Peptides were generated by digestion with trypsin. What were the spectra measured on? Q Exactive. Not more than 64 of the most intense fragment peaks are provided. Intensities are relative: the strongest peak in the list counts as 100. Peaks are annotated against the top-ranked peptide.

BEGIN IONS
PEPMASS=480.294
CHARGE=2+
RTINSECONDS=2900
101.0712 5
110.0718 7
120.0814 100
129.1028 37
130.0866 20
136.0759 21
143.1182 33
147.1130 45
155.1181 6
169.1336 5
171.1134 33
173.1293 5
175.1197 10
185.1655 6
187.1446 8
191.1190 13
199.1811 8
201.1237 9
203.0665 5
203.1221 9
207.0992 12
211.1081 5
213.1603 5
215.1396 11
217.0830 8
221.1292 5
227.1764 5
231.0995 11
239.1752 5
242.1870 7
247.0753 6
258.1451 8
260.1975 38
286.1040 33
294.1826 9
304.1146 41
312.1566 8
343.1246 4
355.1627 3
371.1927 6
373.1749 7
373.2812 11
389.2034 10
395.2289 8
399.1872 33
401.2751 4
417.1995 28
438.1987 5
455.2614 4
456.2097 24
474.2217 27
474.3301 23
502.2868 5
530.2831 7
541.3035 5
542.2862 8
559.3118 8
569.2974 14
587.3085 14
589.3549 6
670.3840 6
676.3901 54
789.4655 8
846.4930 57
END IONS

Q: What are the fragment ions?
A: 846.4930 y8; 676.3901 y6; 147.1130 y1; 304.1146 SDT internal; 260.1975 y2; 129.1028 y1-H2O; 286.1040 SDT-H2O internal; 143.1182 a2; 171.1134 b2; 417.1995 ISDT internal; 474.3301 y4; 130.0866 y1-NH3; 569.2974 b6-H2O; 587.3085 b6; 373.2812 y3; 789.4655 y7; 559.3118 a6; 258.1451 GIS internal; 373.1749 GISD internal; 242.1870 y2-H2O; 589.3549 y5

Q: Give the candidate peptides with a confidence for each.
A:
  IGISDTILK - 99%

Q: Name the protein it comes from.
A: HD-GYP domain-containing protein (HMPREF9195_00955, A0AA87TF75, Treponema medium), residues 259 to 267.

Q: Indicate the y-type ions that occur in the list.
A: y1, y2, y3, y4, y5, y6, y7 and y8.

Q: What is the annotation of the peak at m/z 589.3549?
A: It is y5 at m/z 589.3549: the last 5 residues (DTILK), charge 1+.